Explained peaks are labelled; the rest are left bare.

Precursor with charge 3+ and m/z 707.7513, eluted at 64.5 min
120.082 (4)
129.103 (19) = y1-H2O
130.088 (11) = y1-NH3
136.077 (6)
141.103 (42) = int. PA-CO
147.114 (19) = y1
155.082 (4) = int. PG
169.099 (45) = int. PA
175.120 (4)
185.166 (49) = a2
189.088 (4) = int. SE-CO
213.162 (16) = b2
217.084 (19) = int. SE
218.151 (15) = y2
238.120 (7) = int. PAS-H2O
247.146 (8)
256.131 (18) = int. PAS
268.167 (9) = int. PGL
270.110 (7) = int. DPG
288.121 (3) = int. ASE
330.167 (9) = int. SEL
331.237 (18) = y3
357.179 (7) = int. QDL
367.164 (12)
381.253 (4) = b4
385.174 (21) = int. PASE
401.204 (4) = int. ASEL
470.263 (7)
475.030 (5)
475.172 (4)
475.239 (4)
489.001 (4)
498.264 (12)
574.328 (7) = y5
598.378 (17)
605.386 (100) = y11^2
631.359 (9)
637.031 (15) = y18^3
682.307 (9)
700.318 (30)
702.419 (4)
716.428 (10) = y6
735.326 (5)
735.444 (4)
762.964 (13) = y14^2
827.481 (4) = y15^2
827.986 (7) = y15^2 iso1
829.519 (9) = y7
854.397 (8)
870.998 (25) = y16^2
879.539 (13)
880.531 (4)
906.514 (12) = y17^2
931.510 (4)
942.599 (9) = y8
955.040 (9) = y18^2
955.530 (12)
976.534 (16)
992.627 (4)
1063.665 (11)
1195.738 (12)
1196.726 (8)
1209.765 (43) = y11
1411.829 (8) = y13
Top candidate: VLPASELSDPGLLLK[Methyl]QDLAK
Confidence in the match: strong
Close rivals: none
Monoisotopic mass: 2120.2093 Da
Precursor mass error: +10.7 ppm
Explained intensity: 72%
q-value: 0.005
Stretches of unproven order: V1-L2, S8-D9, P10-L12, Q16-D17

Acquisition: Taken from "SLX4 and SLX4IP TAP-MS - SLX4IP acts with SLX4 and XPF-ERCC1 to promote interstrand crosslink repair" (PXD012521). The sample material stems from Homo sapiens. The sample: strain: HEK293T; material: cells; genotype: stable expression of C-terminal SFB-tagged SLX4IP; treatment: mitomycin C; dose: 100 ng/ml; time: 24 h; extract: tandem affinity purification (streptavidin and S-protein beads). The digest was prepared with trypsin. Peptides were fragmented with HCD and the spectra were recorded on Q Exactive.